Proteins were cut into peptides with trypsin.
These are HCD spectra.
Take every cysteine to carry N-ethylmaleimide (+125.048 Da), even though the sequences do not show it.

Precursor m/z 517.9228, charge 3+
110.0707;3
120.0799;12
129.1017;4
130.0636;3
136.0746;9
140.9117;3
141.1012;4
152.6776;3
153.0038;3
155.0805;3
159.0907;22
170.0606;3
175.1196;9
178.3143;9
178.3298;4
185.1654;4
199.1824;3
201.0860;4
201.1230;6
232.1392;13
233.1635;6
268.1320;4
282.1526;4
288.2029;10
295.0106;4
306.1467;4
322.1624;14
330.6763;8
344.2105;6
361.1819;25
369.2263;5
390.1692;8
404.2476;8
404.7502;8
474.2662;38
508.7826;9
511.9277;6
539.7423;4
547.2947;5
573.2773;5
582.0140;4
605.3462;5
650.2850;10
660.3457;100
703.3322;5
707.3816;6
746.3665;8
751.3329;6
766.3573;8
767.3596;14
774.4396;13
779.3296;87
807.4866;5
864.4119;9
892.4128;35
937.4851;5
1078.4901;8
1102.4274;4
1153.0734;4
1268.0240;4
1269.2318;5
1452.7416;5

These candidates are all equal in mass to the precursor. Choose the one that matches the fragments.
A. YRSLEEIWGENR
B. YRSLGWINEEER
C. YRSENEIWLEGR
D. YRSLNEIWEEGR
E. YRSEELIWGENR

Answer: C

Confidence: secure
Explained peaks: 660.3457: y5 | 779.3296: b6 | 474.2662: y4 | 892.4128: b7 | 361.1819: y3 | 159.0907: imm. W | 322.1624: y5-17^2 | 232.1392: y2 | 650.2850: b5 | 136.0746: imm. Y | 175.1196: y1 | 390.1692: b6^2 | 1078.4901: b8 | 330.6763: y5^2 | 751.3329: a6 | 573.2773: y9^2 | 539.7423: b8^2